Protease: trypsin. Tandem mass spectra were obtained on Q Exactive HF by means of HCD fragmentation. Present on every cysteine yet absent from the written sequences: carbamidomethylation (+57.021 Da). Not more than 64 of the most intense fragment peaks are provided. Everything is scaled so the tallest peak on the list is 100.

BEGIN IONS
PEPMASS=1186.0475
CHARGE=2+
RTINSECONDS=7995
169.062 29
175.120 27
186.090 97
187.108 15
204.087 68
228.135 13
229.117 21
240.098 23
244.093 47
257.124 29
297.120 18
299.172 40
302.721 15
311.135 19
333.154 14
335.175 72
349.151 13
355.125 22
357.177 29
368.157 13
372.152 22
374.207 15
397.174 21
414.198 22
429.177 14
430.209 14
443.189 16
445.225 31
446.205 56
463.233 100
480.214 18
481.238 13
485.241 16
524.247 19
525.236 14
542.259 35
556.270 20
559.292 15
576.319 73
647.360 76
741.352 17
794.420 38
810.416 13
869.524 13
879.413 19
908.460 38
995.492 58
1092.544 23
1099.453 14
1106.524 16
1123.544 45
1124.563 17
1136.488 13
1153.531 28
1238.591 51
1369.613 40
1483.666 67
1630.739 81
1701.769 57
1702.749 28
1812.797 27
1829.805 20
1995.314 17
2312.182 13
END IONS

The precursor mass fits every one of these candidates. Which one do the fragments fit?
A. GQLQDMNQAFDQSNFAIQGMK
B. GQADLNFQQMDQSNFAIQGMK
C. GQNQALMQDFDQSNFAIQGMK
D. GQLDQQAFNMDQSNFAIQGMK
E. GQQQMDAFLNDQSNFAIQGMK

Answer: D
Looking at matched b and y ions, we get 13 for A, 14 for B, 10 for C, 19 for D and 10 for E.

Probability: 99%
Annotation: 169.062 b2-17; 186.090 b2; 229.117 internal LD; 244.093 internal DQ; 257.124 internal QQ; 299.172 b3; 333.154 internal AFN; 335.175 y3; 349.151 internal SNF; 357.177 internal QLD; 372.152 internal DQQ; 397.174 b4-17; 414.198 b4; 430.209 internal IQGM; 443.189 internal DQQA; 445.225 y4-18; 446.205 y4-17; 463.233 y4; 524.247 b5-18; 525.236 b5-17; 542.259 b5; 559.292 y5-17; 576.319 y5; 647.360 y6; 741.352 b7; 794.420 y7; 908.460 y8; 995.492 y9; 1106.524 y10-17; 1123.544 y10; 1238.591 y11; 1369.613 y12; 1483.666 y13; 1630.739 y14; 1701.769 y15; 1812.797 y16-17; 1829.805 y16